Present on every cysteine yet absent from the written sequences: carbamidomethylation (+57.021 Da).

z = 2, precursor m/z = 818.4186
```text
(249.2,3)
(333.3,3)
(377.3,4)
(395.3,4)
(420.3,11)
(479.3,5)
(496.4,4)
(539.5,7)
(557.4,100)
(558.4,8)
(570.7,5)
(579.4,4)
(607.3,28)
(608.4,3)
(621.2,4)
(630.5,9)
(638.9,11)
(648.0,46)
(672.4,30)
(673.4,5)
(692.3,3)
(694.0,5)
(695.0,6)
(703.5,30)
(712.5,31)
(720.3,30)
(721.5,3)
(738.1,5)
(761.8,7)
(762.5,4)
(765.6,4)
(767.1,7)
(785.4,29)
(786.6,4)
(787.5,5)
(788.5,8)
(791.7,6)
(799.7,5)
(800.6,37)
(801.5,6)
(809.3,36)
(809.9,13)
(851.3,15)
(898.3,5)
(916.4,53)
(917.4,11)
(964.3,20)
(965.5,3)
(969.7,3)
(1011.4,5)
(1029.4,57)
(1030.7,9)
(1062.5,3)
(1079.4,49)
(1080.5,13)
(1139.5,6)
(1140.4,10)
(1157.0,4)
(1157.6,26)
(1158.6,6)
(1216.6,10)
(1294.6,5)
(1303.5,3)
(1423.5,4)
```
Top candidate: IVEHQIMLDHSTGR
How sure: secure, 99%
Could also be: none
Monoisotopic mass: 1634.8199 Da
Cleavages seen: 11 of 13
Observed mass: 1634.823 Da
Ion assignments:
m/z 333.3: y3
m/z 420.3: y4
m/z 479.3: b4
m/z 557.4: y5
m/z 558.4: y5 iso1
m/z 607.3: b5
m/z 608.4: b5 iso1
m/z 638.9: y11-H2O^2
m/z 648.0: y11^2
m/z 672.4: y6
m/z 673.4: y6 iso1
m/z 692.3: a6
m/z 703.5: b6-NH3 or y12-H2O^2
m/z 712.5: y12^2
m/z 720.3: b6
m/z 761.8: y13^2
m/z 785.4: y7
m/z 786.6: y7 iso1
m/z 809.3: p-H2O^2
m/z 851.3: b7
m/z 898.3: y8-H2O
m/z 916.4: y8
m/z 917.4: y8 iso1
m/z 964.3: b8
m/z 1011.4: y9-H2O
m/z 1029.4: y9
m/z 1062.5: b9-NH3
m/z 1079.4: b9
m/z 1080.5: b9 iso1
m/z 1139.5: y10-H2O
m/z 1140.4: y10-NH3
m/z 1157.6: y10
m/z 1158.6: y10 iso1
m/z 1216.6: b10
m/z 1294.6: y11
m/z 1303.5: b11
m/z 1423.5: y12

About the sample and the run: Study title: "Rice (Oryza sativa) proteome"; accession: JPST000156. The material is from Oryza sativa. Experimental condition: material: undifferentiated cultured cells; extract: tryptic digest; fraction: IEF fraction 4. Digest: trypsin. Acquisition instrument: LTQ Orbitrap. Fragment tolerance: 0.5 m/z.